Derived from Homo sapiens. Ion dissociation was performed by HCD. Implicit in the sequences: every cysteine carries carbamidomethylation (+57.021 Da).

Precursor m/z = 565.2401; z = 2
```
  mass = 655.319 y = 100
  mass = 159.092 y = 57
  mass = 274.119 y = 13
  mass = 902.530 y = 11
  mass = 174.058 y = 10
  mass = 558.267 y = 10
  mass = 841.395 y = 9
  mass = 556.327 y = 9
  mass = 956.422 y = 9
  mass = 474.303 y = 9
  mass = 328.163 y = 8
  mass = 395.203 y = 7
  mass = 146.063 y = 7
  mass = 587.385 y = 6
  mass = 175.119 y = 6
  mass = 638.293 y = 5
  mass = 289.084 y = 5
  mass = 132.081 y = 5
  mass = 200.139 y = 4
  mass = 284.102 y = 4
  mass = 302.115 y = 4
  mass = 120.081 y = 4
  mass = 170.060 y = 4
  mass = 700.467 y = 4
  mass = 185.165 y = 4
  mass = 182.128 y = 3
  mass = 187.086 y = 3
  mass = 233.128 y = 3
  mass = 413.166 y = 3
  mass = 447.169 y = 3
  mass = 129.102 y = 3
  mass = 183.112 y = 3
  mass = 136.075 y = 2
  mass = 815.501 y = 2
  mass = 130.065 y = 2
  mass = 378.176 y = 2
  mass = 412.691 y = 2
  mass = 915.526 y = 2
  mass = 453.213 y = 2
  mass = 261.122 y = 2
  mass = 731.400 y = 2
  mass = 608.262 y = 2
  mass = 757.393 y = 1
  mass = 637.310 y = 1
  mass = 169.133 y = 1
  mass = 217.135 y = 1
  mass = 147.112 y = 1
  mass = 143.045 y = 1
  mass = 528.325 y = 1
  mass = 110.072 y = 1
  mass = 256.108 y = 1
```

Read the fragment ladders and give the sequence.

The precursor ion (m/z 565.2401, charge 2+) has a neutral mass of 1128.466 Da.

From the C-terminus, the y series, with water plus one proton (19.018) as its origin:
y1 175.119: +156.101 = R
y3 395.203: +220.084 = a gap (could be G + Y, in either order)
y4 558.267: +163.064 = Y
y5 655.319: +97.052 = P
y6 841.395: +186.076 = W
y7 956.422: +115.027 = D
From the final y ion to the whole peptide (MH+): 173.05 = M with the terminal +42.01

b fragments, read from the N-terminus, starting with one proton (1.007):
b1 174.058: +173.051 = M with the terminal +42.01
b2 289.084: +115.026 = D

The steps fix [Acetyl]-MDWPY(220.084 Da)R, where a mass stands for residues that they leave open.

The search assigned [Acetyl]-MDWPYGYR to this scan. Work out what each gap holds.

220.084 = GY (calculated 220.085)
Calculated mass 1128.470 Da; observed 1128.466 Da.

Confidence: 99%
Annotated peaks: 136.075 [imm(Y)], 146.063 [a1], 159.092 [imm(W)], 174.058 [b1], 175.119 [y1], 233.128 [int(PY-CO)], 261.122 [int(PY)], 274.119 [int(DW-CO)], 289.084 [b2], 302.115 [int(DW)], 328.163 [y5^2+], 378.176 [y3-NH3], 395.203 [y3], 412.691 [y6-NH3^2+], 447.169 [a3], 558.267 [y4], 638.293 [y5-NH3], 655.319 [y5], 841.395 [y6], 956.422 [y7]